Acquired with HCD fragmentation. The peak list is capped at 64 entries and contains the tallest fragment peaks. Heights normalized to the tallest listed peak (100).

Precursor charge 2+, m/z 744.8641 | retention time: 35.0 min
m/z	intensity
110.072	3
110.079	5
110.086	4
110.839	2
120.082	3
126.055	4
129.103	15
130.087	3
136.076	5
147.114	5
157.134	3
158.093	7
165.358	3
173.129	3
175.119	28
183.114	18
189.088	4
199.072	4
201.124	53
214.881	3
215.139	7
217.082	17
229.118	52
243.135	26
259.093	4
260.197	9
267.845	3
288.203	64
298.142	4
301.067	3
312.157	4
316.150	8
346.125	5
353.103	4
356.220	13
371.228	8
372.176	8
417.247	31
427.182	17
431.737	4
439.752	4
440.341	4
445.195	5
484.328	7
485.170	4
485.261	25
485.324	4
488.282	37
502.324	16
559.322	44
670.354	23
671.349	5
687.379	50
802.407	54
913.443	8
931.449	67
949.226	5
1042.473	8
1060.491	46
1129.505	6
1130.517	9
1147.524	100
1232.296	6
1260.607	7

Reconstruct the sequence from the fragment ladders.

Charge 2+ and m/z 744.8641 put the neutral mass of the precursor at 1487.714 Da.

We read the y series from the C-terminus, starting from water plus a proton (19.018):
y1 175.119: +156.101 = R
y2 288.203: +113.084 = L/I
y3 417.247: +129.044 = E
y4 488.282: +71.035 = A
y5 559.322: +71.040 = A
y6 687.379: +128.057 = Q
y7 802.407: +115.028 = D
y8 931.449: +129.042 = E
y9 1060.491: +129.042 = E
y10 1147.524: +87.033 = S
y11 1260.607: +113.083 = L/I
Beyond the last y ion, up to the whole peptide (MH+): 228.11 = a gap that fits D + L/I, or E + V (order open)

Partial sequence: <228.11>LSEEDQAAELR. Read L as L or I.

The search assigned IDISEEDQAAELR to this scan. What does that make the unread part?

228.11 = ID (calculated 228.111)
Total: 1487.710 Da calculated, 1487.714 Da from the precursor.

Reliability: firm, 99%
Identified fragments: 158.093 [y1-NH3] | 175.119 [y1] | 189.088 [internal SE-CO] | 199.072 [internal SE-H2O] | 201.124 [a2] | 215.139 [internal EL-CO] | 217.082 [internal SE] | 229.118 [b2] | 243.135 [internal EL] | 259.093 [internal EE] | 288.203 [y2] | 298.142 [internal DIS-H2O] | 316.150 [internal DIS] | 346.125 [internal SEE] | 417.247 [y3] | 445.195 [internal DISE] | 488.282 [y4] | 559.322 [y5] | 670.354 [y6-NH3] | 687.379 [y6] | 802.407 [y7] | 913.443 [y8-H2O] | 931.449 [y8] | 1042.473 [y9-H2O] | 1060.491 [y9] | 1129.505 [y10-H2O] | 1147.524 [y10] | 1260.607 [y11]